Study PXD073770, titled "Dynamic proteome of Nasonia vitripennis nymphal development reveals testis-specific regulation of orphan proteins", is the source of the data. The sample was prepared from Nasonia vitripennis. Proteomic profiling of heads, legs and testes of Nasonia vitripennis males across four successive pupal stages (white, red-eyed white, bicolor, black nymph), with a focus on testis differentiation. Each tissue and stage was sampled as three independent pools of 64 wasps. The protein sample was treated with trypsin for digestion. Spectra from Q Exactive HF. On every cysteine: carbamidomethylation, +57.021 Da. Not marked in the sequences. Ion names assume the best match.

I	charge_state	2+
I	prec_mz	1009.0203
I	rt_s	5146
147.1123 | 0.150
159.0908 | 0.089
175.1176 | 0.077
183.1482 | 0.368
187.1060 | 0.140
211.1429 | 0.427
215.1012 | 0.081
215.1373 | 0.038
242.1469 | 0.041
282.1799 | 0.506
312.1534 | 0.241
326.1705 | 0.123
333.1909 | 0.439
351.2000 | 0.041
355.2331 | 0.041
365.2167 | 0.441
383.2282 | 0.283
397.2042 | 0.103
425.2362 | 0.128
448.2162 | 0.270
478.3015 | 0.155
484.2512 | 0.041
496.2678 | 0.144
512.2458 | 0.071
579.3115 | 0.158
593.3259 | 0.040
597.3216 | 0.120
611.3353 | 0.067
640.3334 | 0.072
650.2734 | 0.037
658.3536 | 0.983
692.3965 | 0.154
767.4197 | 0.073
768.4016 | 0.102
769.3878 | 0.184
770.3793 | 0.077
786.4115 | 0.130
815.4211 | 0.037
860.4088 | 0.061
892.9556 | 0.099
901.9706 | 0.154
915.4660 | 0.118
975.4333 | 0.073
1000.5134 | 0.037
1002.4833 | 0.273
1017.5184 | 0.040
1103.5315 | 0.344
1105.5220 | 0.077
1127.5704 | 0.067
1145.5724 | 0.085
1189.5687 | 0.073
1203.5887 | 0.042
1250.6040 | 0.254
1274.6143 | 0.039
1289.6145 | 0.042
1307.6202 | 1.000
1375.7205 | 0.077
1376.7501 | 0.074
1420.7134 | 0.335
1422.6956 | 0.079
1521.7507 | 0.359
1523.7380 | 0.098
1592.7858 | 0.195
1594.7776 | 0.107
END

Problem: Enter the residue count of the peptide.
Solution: The peptide is 18 residues long.

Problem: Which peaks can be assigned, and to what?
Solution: 1307.62 y11; 658.35 y5; 282.18 int PLA; 333.19 y2; 211.14 int PL; 183.15 int PL-CO; 1521.75 y13; 1103.53 y9; 1420.71 y12; 383.23 int PLAT; 1002.48 y8; 448.22 y3; 1250.60 y10; 312.15 b3; 1592.79 y14; 769.39 y6-NH3; 579.31 b6-H2O; 901.97 y16++; 692.40 b7-H2O; 147.11 y1; 187.11 a2; 786.41 y6; 425.24 b4; 326.17 int PID; 597.32 b6; 768.40 y6-H2O; 892.96 y16-H2O++; 159.09 W immonium; 215.10 b2; 767.42 b8; 512.25 int PIDW; 1289.61 y11-H2O; 215.14 int TL

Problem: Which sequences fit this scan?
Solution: DVPLATLGFTSEQPIDWK
Est. probability: 99%

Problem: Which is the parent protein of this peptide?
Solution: Uncharacterized protein (A0A7M7LUL0), residues 433 to 450 (other genes whose proteins hold it: 8).

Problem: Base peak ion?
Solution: m/z 1307.6202 is labelled y11, which refers to the last 11 residues (GFTSEQPIDWK), charge 1+.

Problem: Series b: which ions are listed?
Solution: b2, b3, b4, b6 and b8.

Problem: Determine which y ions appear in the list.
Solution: y1, y2, y3, y5, y6, y8, y9, y10, y11, y12, y13, y14 and y16.